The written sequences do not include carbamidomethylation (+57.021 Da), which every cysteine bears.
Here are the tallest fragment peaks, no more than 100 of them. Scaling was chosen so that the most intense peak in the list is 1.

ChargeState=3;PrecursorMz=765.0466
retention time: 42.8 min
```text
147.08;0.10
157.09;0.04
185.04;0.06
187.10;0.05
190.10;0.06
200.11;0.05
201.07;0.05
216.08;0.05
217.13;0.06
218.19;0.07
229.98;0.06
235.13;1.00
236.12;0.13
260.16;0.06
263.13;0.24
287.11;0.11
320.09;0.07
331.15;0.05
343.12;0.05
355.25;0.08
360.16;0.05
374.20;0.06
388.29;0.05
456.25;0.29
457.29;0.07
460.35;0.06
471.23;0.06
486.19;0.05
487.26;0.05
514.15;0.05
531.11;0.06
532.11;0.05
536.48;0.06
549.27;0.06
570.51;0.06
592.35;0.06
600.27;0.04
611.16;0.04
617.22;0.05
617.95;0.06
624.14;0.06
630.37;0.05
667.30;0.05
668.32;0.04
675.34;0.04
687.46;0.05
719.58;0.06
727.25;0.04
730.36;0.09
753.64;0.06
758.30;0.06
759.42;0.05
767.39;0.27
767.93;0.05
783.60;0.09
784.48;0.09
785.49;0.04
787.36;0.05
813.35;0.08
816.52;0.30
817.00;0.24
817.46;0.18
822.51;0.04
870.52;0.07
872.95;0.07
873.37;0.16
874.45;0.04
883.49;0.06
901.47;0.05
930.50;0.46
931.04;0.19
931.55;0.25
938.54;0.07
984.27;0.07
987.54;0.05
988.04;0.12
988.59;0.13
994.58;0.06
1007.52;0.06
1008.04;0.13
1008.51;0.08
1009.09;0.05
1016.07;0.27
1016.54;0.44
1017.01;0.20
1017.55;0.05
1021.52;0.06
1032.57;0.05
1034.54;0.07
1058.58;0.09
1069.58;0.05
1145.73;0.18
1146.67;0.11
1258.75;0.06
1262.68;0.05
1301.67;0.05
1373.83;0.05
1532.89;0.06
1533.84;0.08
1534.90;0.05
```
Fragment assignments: y1 +K 147.08; y2 +A 218.19; y3 +L 331.15; y4 +E 460.35; y8 930.50; y9 +K 1058.58; y10 +S 1145.73; y11 +I 1258.75; y13 +CN 1532.89; y13^2+ 767.39; y14^2+ +V 816.52; y15^2+ +I 873.37; y17^2+ +ND 987.54; y18^2+ +G 1016.07; b2 +DF 263.13; b3 +G 320.09; b5 +ND 549.27; y2-H2O 200.11; a2 235.13; y10 iso1 1146.67
Call: DFGNDIVCNISKPEIMELAK
Confidence: 0.99
Formula: C99H161N25O33S2 | Theoretical neutral mass: 2292.1130 Da | Precursor error: +2.2 ppm | Explained intensity: 37% | Bonds covered: 13 of 19 | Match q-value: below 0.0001 | Protein's organism: Nitrosopumilus maritimus | Precursor neutral mass: 2292.118 Da

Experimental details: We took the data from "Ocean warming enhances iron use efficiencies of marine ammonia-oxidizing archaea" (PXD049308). Species of origin: Nitrosopumilus maritimus SCM1. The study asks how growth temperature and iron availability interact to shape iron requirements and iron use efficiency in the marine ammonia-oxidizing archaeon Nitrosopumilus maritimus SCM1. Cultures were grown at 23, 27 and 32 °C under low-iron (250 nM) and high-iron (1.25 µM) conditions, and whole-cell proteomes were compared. Conditions of this sample: strain: SCM1; material: whole cells; medium: trace metal clean medium with 1 mM ammonia. Proteins were proteolysed with trypsin. Which instrument? Orbitrap Fusion. Fragment masses are of low resolution, good to about 0.5 m/z.